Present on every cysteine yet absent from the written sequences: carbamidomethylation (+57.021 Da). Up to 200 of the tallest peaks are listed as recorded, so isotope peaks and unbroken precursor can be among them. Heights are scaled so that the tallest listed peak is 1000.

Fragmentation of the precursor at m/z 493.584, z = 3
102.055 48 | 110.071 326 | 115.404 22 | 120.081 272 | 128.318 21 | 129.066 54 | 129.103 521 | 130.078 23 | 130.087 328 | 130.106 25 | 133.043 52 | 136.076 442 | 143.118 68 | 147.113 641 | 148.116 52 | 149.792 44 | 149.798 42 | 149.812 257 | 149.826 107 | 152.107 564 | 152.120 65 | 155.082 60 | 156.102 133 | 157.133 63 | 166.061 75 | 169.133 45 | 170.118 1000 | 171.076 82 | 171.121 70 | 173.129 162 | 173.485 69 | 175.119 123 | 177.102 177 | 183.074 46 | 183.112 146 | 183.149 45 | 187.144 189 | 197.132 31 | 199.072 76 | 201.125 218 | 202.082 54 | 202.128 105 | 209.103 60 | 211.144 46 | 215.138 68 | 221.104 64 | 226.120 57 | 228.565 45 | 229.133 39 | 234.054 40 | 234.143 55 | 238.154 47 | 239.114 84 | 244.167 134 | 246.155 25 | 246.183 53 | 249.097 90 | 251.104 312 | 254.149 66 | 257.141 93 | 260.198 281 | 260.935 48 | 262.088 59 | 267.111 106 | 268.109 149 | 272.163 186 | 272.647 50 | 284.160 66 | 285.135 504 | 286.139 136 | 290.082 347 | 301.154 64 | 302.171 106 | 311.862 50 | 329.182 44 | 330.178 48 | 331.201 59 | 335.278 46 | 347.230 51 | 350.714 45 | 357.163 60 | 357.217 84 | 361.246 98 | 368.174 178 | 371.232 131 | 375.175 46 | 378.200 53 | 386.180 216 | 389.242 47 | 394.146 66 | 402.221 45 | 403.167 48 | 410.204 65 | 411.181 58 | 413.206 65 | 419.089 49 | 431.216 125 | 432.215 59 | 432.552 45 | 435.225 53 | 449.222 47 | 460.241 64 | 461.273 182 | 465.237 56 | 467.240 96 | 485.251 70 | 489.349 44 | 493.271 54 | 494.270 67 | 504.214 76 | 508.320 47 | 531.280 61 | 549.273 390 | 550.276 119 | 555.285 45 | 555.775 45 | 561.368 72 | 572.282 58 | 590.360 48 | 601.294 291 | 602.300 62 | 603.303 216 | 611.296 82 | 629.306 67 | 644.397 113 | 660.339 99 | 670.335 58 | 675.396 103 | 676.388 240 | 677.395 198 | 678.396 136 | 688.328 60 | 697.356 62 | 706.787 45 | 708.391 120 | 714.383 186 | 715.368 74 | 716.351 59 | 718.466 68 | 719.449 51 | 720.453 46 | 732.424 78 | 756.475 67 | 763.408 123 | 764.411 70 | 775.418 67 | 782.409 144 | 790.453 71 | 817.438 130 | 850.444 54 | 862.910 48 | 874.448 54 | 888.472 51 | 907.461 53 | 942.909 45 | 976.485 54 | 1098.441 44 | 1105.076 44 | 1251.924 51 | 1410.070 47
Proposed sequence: FHTVSGSK(+86.04)CEIK
Match probability: 90%
Molecular formula: C64H103N17O21S
Theoretical neutral mass: 1477.7235 Da
Backbone bonds with an ion: 10 of 11
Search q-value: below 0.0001
Species: Mus musculus
Observed mass: 1477.730 Da
Residues whose order the peaks leave open: F1-H2
Fragment ions:
m/z 102.055: E immonium
m/z 110.071: H immonium
m/z 120.081: F immonium
m/z 129.103: y1-H2O
m/z 130.087: y1-NH3
m/z 130.106: y1-H2O+i
m/z 133.043: C(cam) immonium
m/z 147.113: y1
m/z 148.116: y1+i
m/z 257.141: a2
m/z 260.198: y2
m/z 285.135: b2
m/z 286.139: b2+i
m/z 368.174: b3-H2O
m/z 371.232: y3-H2O
m/z 386.180: b3
m/z 389.242: y3
m/z 403.167: internal-CEI
m/z 467.240: b4-H2O
m/z 485.251: b4
m/z 504.214: internal-K(+86.04)CE
m/z 549.273: y4
m/z 550.276: y4+i
m/z 572.282: b5
m/z 611.296: b6-H2O
m/z 629.306: b6
m/z 716.351: b7
m/z 763.408: y5
m/z 764.411: y5+i
m/z 850.444: y6
m/z 907.461: y7
m/z 976.485: y8-H2O

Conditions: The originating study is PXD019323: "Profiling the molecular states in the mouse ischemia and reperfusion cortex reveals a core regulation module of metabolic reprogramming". The sample derives from Mus musculus. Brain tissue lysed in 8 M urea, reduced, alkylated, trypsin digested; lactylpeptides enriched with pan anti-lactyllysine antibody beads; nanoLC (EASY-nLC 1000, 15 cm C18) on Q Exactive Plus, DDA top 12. enzyme=trypsin. Acquired on Q Exactive Plus with HCD.